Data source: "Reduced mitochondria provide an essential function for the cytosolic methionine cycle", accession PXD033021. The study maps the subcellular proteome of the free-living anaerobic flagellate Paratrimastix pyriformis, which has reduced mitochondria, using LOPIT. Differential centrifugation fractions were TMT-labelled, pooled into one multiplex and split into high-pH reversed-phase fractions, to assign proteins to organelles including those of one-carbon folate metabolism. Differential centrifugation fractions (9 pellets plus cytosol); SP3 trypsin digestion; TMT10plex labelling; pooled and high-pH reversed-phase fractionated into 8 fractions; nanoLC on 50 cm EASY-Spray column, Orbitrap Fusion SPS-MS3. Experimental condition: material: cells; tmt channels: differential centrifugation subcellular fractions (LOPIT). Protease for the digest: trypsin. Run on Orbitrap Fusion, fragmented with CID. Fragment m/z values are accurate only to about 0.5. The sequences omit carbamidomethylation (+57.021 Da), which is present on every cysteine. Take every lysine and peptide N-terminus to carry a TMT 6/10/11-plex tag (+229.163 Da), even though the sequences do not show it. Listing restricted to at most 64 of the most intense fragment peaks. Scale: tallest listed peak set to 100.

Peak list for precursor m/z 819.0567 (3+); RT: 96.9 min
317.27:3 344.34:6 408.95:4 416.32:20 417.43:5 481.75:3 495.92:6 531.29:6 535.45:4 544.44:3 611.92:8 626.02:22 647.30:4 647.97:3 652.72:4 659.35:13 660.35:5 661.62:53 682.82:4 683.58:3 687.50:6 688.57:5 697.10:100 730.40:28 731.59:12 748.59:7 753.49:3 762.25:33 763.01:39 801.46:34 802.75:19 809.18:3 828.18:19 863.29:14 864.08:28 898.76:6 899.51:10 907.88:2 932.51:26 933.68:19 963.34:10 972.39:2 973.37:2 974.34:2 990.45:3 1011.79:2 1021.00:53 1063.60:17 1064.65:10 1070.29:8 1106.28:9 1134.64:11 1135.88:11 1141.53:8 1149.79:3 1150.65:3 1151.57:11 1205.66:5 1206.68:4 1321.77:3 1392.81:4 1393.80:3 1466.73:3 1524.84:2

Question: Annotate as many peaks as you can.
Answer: 697.10: b11++ | 661.62: b10++ | 801.46: y8 | 762.25: b12++ | 730.40: y7 | 932.51: y9 | 626.02: b9++ | 416.32: y4 or b2 | 933.68: y9 iso1 | 828.18: b13++ | 1063.60: y10 | 863.29: b14++ | 659.35: y6 | 731.59: y7 iso1 | 1134.64: y11 | 1064.65: y10 iso1 | 963.34: b16++ | 1070.29: b18++ | 344.34: b4++ | 687.50: b4 | 531.29: y5 | 495.92: b7++ | 660.35: y6 iso1 | 1205.66: y12 | 1206.68: y12 iso1 | 408.95: b5++ | 1392.81: b11 | 1393.80: b11 iso1 | 990.45: b7 | 753.49: b12-H2O++ | 1321.77: b10 | 317.27: y3

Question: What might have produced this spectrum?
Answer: ADRDESSPYAAMMAAQDVAAR [0.99]

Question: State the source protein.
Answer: Small subunit ribosomal protein S14e (PAPYR_1246, A0ABQ9YMN4), residues 73 to 93.